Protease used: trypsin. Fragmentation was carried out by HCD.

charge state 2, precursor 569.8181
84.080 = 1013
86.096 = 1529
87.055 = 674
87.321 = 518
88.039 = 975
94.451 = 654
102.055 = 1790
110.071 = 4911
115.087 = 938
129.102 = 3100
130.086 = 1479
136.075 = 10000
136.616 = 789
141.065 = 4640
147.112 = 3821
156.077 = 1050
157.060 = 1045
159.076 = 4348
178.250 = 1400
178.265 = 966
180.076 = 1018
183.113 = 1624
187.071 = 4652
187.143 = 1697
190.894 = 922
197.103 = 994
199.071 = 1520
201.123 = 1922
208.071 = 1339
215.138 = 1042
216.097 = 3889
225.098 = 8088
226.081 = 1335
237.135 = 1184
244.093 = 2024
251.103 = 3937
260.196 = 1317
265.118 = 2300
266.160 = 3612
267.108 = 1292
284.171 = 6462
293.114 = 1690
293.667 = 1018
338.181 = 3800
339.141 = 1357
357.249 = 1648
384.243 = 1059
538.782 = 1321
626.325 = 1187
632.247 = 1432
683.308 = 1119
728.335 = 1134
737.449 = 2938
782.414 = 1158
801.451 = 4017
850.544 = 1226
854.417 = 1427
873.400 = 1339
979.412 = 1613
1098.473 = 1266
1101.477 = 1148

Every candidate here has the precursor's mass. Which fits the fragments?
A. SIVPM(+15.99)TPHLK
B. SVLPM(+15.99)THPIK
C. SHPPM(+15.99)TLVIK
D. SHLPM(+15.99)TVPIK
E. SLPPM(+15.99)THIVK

(D)
b and y ions matched: 3 for A, 3 for B, 3 for C, 6 for D and 2 for E.

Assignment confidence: 98%
Fragment assignments: immonium K-NH3 = 84.08, immonium L/I = 86.10, immonium H = 110.07, y1-H2O = 129.10, y1-NH3 = 130.09, y1 = 147.11, a2 = 197.10, b2 = 225.10, y2 = 260.20, b3 = 338.18, y3 = 357.25, y7-CH4SO = 737.45, y7 = 801.45